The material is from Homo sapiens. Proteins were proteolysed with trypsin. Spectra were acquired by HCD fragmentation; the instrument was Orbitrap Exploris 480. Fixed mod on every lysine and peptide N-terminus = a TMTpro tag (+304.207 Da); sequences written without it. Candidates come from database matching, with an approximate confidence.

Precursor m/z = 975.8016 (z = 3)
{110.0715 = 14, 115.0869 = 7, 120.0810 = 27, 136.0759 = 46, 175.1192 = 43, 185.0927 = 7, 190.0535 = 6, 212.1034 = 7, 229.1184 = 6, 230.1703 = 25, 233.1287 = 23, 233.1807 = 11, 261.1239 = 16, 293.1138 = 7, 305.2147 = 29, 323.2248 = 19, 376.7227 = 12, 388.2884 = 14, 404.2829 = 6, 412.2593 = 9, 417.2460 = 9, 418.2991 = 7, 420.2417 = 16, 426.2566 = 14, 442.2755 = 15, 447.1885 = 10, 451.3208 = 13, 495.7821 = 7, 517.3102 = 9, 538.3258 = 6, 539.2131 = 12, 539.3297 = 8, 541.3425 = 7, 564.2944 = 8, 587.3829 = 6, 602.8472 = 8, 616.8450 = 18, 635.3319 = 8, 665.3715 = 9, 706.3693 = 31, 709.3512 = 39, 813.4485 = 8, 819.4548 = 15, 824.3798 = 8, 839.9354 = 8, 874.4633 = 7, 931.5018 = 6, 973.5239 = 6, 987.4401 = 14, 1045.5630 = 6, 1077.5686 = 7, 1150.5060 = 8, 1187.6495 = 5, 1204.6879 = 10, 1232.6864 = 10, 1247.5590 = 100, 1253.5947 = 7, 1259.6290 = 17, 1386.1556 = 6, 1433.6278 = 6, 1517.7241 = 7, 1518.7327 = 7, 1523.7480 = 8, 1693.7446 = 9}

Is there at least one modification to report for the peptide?
No, there is none to report.

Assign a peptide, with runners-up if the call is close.
1. DVRDTVLEPYADPYYDYEIER | high, 99%

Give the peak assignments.
136.0759 immonium Y
175.1192 y1
233.1287 internal-PY-CO
261.1239 internal-PY
293.1138 internal-YE
305.2147 whole tag
417.2460 y3
420.2417 b1
447.1885 internal-PYAD
495.7821 b6^2+
539.2131 internal-DPYY
616.8450 b8^2+
665.3715 b9^2+
709.3512 y5
824.3798 y6
839.9354 b12^2+
874.4633 b5-NH3
973.5239 b6-NH3
987.4401 y7
1150.5060 y8
1204.6879 a8
1232.6864 b8
1247.5590 y9
1253.5947 y20^2+
1433.6278 y11
1693.7446 y13

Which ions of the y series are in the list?
y1, y3, y5, y6, y7, y8, y9, y11, y13 and y20.

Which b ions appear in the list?
b1, b6, b8, b9 and b12.